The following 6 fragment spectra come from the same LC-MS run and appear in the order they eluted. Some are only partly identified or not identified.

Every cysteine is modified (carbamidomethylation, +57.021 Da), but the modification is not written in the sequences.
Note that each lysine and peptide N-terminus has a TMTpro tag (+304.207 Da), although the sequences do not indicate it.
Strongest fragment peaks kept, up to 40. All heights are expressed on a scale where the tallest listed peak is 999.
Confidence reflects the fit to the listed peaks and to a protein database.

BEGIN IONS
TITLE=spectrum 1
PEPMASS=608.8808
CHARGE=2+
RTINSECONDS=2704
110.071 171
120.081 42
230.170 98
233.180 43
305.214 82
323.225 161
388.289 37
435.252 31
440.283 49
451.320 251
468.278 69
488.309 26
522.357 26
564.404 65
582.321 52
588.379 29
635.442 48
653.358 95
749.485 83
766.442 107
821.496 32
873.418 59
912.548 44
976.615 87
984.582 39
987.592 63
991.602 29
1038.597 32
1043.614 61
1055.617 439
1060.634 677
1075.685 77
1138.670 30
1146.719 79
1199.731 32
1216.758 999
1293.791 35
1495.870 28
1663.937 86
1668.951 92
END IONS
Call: no confident match

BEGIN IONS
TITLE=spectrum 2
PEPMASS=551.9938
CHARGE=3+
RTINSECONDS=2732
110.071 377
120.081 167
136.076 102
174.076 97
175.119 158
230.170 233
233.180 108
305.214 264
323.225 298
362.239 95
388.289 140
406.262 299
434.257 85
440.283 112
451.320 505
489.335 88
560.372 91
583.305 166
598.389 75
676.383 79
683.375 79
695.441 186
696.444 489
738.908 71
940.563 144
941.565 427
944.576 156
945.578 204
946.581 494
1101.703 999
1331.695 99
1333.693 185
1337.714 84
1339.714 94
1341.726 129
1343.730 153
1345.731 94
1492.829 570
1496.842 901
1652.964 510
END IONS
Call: ELEEELRK
Est. probability: 25%
Other contenders: something else (prob. 75%)
Fragment annotation: 451.320 [y1+], 406.262 [a1+], 305.214 [cleaved tag], 434.257 [b1+], 676.383 [b3+]

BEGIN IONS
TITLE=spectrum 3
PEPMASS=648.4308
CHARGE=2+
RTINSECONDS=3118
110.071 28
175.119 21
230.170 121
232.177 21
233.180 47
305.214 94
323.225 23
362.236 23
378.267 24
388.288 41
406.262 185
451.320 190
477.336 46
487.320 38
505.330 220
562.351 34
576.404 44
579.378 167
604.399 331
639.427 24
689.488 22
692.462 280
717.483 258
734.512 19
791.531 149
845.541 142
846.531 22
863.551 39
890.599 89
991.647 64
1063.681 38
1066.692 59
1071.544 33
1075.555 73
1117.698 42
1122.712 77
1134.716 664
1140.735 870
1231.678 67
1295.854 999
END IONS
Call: TVVIGAK
Est. probability: 30%
Other contenders: VTVIGAK (prob. 10%); something else (prob. 60%)
Fragment annotation under the best match: 1295.854 [parent+], 604.399 [b3+], 692.462 [y4+], 717.483 [b4+], 505.330 [b2+], 451.320 [y1+], 406.262 [b1+], 579.378 [y3+], 791.531 [y5+], 845.541 [b6+], 305.214 [cleaved tag], 890.599 [y6+], 477.336 [a2+], 576.404 [a3+], 487.320 [b2-H2O+], 562.351 [y3-NH3+], 639.427 [parent-H2O++], 378.267 [a1+], 689.488 [a4+]

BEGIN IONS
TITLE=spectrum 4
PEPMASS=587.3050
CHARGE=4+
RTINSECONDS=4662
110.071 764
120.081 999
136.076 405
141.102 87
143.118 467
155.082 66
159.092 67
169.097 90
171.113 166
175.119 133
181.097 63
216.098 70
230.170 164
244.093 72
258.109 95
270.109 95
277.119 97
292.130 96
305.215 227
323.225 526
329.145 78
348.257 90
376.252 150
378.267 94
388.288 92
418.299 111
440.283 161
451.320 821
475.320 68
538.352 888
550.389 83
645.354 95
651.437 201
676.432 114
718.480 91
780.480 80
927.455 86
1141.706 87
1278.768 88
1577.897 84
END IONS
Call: none found

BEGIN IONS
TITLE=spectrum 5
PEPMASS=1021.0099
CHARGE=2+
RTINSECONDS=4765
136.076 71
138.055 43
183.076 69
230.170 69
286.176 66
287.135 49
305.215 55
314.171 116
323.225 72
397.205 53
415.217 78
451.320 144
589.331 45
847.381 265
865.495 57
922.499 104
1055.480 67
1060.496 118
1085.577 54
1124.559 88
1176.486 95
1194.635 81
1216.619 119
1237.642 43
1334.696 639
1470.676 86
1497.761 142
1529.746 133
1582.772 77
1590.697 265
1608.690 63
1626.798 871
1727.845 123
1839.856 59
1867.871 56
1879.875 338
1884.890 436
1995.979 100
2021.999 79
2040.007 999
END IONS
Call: no confident match

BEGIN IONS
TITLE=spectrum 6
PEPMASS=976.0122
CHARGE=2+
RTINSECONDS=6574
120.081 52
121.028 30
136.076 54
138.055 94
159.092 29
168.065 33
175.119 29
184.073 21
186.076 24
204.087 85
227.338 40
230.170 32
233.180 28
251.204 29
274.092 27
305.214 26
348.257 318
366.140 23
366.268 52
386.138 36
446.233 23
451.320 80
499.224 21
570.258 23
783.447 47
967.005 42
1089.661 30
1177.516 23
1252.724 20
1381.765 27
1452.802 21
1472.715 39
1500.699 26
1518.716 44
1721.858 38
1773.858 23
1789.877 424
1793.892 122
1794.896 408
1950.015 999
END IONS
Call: no reliable match

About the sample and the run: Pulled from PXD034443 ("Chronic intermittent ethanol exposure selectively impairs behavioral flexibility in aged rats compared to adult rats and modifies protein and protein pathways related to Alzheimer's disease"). The sample was taken from Rattus norvegicus. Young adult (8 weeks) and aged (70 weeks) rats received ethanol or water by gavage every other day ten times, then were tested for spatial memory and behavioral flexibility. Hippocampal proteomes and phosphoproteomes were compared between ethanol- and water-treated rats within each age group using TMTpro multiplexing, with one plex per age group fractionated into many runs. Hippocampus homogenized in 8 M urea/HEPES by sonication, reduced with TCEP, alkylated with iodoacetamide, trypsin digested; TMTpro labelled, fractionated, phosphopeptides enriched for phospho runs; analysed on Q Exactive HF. Conditions of this sample: material: hippocampus; time: young adult (8 weeks old at start); tmt mix: ethanol gavage and water gavage rats; fraction: 15. Protein cleavage by trypsin. These spectra were measured on Q Exactive HF.